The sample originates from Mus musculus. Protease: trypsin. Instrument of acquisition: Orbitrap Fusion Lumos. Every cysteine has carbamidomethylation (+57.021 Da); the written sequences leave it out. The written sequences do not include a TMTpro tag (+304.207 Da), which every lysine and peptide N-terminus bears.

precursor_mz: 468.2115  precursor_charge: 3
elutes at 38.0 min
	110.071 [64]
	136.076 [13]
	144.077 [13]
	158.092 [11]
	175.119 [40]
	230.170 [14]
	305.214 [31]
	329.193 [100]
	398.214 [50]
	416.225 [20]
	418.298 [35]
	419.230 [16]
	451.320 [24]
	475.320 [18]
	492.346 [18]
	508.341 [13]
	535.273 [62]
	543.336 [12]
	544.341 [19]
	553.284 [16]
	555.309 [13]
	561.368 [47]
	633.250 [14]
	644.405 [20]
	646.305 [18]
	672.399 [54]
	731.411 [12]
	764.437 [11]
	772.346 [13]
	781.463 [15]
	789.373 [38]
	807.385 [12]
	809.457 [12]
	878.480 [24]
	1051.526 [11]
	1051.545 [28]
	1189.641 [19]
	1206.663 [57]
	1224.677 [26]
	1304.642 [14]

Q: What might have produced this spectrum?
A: LGS(ph)QHS(ph)PGR 99%

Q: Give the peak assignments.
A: y1 +R (175.12), y3 +PG (329.19), y5 +HS(ph) (633.25), b1 +L (418.30), b2 +G (475.32), y1-NH3 (158.09), y4-H3PO4 (398.21), y5-H3PO4 (535.27), b3-H3PO4 (544.34), b4-H3PO4 (672.40), b5-H3PO4 (809.46), imm. H (110.07), cleaved tag (305.21)